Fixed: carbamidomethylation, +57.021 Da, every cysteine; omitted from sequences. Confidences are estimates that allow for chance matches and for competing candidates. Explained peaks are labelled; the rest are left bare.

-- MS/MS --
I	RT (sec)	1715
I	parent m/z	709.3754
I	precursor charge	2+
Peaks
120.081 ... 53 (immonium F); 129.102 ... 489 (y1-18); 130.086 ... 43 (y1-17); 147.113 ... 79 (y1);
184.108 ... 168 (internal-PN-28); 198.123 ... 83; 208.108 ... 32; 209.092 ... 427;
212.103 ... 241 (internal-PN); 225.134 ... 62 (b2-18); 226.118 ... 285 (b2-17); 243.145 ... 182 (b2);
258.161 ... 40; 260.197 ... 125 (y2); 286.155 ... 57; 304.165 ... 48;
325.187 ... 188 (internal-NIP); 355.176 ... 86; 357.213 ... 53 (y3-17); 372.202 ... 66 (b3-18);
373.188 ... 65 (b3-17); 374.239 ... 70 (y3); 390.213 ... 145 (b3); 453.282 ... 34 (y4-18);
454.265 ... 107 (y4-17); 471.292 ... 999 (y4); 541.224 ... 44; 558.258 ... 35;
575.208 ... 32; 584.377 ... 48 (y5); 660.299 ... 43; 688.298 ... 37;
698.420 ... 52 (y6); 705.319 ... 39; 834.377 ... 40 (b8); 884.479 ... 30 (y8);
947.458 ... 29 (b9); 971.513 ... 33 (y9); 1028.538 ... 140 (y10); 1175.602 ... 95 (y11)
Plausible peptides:
1) NKFGSADNIPNLK - 99%
Mods: none | Molecular formula: C62H100N18O20 | Theoretical neutral mass: 1416.7361 Da | Precursor error: +0.1 ppm | Share of listed intensity explained: 80% | Backbone bonds with an ion: 10 of 12 | Measured neutral mass: 1416.736 Da | Stretches of unproven order: N1-K2, A6-D7

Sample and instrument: Sample details: run type: standard. The experiment used HCD for fragmentation. The sample consists of synthetic peptides.